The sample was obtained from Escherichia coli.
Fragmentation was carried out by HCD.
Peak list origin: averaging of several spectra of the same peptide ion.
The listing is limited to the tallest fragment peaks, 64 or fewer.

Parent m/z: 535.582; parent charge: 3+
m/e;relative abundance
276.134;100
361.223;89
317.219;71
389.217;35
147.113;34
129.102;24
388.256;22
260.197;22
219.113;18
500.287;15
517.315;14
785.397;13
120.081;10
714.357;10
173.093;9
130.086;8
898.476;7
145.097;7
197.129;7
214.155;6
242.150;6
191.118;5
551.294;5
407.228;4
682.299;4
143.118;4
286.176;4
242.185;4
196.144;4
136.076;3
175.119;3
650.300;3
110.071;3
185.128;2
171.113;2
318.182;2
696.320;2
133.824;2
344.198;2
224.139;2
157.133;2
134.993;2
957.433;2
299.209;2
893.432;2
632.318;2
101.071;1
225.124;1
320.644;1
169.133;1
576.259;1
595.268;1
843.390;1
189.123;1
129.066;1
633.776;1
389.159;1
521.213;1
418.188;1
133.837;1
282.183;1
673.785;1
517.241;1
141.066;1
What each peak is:
101.071,a1
110.071,Imm-H
120.081,Imm-F
175.119,y1
214.155,a2
224.139,b2-H2O
225.124,b2-NH3
242.150,b2
418.188,y3-CH4SO
576.259,y9++
595.268,y4
632.318,y5-CH4SO
633.776,y10++
650.300,y11-CH4SO++
673.785,y11-NH3++
682.299,y11++
696.320,y5
843.390,y6
893.432,y7-CH4SO
957.433,y7
Top hit: QLPDGHNFTLM[Oxidation]C[Carbamidomethyl]R, high, 90%
Mods: oxidation on M11 and carbamidomethylation on C12 | Chemical formula: C67H105N21O21S2 | Protein match: Uncharacterized protein YciO (yciO, P0AFR4) | Residues: 58-70 | Stretches of unproven order: Q1-L2, G5-H6, L10-C12